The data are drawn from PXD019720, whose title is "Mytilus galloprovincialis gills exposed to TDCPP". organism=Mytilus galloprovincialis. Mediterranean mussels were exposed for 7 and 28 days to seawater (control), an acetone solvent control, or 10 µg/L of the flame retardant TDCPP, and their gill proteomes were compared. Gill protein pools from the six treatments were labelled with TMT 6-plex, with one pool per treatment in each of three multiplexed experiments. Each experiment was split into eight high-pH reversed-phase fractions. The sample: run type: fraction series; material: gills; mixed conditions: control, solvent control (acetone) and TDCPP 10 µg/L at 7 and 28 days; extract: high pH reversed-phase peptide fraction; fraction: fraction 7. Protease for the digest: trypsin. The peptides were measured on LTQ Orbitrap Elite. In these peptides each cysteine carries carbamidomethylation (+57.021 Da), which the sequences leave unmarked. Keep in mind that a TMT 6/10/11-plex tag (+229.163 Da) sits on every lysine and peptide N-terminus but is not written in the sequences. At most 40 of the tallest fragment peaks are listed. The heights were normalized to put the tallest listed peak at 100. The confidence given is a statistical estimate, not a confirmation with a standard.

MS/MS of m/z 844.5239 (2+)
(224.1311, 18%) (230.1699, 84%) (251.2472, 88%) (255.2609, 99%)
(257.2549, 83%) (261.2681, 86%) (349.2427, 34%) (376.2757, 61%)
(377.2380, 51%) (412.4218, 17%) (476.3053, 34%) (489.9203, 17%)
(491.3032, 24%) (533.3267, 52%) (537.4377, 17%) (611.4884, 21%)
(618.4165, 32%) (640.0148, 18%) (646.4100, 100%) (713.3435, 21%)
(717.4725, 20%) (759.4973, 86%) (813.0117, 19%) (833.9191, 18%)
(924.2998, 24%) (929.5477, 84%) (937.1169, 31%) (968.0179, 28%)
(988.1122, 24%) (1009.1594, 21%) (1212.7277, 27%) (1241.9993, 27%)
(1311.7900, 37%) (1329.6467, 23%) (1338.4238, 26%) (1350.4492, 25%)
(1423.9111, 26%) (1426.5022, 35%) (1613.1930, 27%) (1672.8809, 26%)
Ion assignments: y1 +K = 376.28, y2 +D = 491.30, y4 +LL = 717.47, y6 +PD = 929.55, y9 +GLL = 1212.73, y10 +V = 1311.79, b1 +F = 377.24, b2 +V = 476.31, b3 +G = 533.33, b4 +L = 646.41, b5 +L = 759.50, a1 = 349.24, a4 = 618.42, whole tag = 230.17
Proposed sequence: FVGLLPDLLDK
Confidence in the match: 99%
Other candidates: none in contention
Mods: only the fixed ones; Error: +0.4 ppm; Explained intensity: 46%; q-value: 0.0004; Measured neutral mass: 1687.033 Da